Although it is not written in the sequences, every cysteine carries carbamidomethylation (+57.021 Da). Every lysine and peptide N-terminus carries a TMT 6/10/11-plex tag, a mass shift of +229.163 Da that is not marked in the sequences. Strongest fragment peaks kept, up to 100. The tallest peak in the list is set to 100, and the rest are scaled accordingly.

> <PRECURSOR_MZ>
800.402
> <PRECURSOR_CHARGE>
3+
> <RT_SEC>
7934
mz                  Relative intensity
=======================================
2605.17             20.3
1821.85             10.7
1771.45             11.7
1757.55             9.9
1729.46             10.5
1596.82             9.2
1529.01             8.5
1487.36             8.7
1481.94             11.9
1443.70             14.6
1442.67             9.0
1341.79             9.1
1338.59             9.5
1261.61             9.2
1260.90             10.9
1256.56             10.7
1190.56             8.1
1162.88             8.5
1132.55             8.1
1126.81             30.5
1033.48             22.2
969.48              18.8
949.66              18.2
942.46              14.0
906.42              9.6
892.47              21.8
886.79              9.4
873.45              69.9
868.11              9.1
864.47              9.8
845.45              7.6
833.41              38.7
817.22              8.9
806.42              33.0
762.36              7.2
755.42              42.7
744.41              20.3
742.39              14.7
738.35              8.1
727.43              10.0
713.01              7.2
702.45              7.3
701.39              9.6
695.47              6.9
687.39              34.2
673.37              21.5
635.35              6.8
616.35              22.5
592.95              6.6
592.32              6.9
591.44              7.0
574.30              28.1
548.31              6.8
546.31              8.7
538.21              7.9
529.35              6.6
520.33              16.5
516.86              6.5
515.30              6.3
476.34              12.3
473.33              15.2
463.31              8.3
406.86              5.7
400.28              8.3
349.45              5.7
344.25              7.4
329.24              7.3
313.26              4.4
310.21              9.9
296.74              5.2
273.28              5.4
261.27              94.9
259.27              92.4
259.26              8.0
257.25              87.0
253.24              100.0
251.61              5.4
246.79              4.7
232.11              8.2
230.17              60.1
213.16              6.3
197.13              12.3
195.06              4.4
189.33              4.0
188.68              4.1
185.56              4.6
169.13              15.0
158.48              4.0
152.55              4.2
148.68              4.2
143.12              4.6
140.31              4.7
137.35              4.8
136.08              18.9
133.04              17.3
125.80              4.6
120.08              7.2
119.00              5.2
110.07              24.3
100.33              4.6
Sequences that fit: {"DLSAAGECVGAGIYGNDGSK": 0.99}
Modified residues: only the fixed ones | Formula: C95[13C]8H165N25[15N]2O36S | Share of listed intensity explained: 23% | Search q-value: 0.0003 | Protein match: Profilin (MGAL_10B057061, A0A8B6CHE6) | Species: Mytilus galloprovincialis | Residues whose order the peaks leave open: D1-A4, G10-I13, G15-N16, S19-K20
Peak labels: C(cam) immonium at 133.04; Y immonium at 136.08; intact tag at 230.17; y2 at 463.31; y3 at 520.33; b4 at 616.35; y4 at 635.35; b5 at 687.39; b6 at 744.41; y6 at 806.42; a7 at 845.45; b7 at 873.45; y7 at 969.48; b8 at 1033.48; b9 at 1132.55

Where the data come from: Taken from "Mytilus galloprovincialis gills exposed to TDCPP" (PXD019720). Taxonomy: Mytilus galloprovincialis. Sample details: run type: fraction series; material: gills; mixed conditions: control, solvent control (acetone) and TDCPP 10 µg/L at 7 and 28 days; extract: high pH reversed-phase peptide fraction; fraction: fraction 4. The sample was digested using trypsin. Instrument | LTQ Orbitrap Elite.